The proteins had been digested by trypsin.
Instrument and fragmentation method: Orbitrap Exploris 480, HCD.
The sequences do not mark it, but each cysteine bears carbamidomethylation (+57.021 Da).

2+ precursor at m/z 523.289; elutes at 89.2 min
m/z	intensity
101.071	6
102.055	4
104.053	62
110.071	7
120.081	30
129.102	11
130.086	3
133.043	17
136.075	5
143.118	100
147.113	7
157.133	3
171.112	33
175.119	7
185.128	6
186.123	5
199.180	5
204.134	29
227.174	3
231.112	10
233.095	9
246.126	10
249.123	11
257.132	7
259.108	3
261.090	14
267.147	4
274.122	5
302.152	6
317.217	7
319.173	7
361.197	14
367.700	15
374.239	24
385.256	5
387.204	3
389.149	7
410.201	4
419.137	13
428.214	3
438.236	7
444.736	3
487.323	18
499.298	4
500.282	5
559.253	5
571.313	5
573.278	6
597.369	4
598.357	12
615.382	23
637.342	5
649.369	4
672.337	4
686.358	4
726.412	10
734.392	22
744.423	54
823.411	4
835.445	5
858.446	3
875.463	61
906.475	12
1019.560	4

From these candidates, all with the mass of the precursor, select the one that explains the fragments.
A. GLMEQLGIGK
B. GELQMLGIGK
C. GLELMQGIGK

The answer is A. Matches (b and y ions) = 13 for A, 8 for B and 8 for C.

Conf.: very strong, 99%
Explained peaks:
101.07: immonium Q
102.06: immonium E
104.05: immonium M
129.10: y1-H2O
130.09: y1-NH3
143.12: a2
147.11: y1
171.11: b2
186.12: y2-H2O
204.13: y2
233.10: int(ME-CO)
261.09: int(ME)
302.15: b3
317.22: y3
374.24: y4
389.15: int(MEQ)
428.21: int(EQLG)
438.24: y8 2+
487.32: y5
559.25: b5
598.36: y6-NH3
615.38: y6
672.34: b6
726.41: y7-H2O
744.42: y7
875.46: y8
Probably co-isolated: EFCLIATPHDLPR [z=3] - y1 175.12, y3 385.26, y4 500.28, y5 637.34, y6 734.39, y7 835.45, y8 906.48, y9 1019.56